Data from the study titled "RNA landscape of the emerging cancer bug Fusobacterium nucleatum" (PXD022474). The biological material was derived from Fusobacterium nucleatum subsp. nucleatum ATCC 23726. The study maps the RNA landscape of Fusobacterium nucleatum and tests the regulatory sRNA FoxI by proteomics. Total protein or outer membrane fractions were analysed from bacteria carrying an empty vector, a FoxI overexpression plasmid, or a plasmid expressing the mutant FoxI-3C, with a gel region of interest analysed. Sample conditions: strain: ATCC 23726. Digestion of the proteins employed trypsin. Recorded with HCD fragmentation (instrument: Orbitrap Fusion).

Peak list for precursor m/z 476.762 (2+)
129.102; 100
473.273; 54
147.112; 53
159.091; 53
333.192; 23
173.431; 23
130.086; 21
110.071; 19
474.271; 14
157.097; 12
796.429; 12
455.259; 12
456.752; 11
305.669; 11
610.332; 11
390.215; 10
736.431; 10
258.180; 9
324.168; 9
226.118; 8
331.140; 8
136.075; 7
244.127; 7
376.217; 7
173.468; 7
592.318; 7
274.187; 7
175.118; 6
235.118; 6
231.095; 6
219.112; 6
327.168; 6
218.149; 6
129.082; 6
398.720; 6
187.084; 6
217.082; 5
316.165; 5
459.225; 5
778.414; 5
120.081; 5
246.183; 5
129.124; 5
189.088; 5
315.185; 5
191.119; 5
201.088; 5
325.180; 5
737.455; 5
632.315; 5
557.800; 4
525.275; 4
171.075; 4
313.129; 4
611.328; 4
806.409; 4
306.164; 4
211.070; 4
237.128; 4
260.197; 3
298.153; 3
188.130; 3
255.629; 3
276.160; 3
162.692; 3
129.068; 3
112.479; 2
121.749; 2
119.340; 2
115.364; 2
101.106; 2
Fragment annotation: 147.112 = y1 +K; 218.149 = y2 +A; 376.217 = y4 +GT; 473.273 = y5 +P; 610.332 = y6 +H; 305.669 = y6++; 796.429 = y8 +SV; 398.720 = y8++; 157.097 = b2 +GV; 244.127 = b3 +S; 806.409 = b9; 130.086 = y1-NH3; 455.259 = y5-H2O; 592.318 = y6-H2O; 778.414 = y8-H2O; 226.118 = b3-H2O; 129.102 = a2; 235.118 = internal-HP; 324.168 = internal-SVH; 327.168 = internal-PGTA; 101.106 = imm. K; 110.071 = imm. H
Best hit: GVSVHPGTAK (fairly confident, 90%)
Theoretical neutral mass: 951.5138 Da; Share of listed intensity explained: 53%; From protein: Peptidase T (pepT, P58794); Position in protein: 225-234; Protein's organism: Fusobacterium nucleatum; Neutral mass: 951.509 Da; Order not shown by the fragments: G1-V2, G7-T8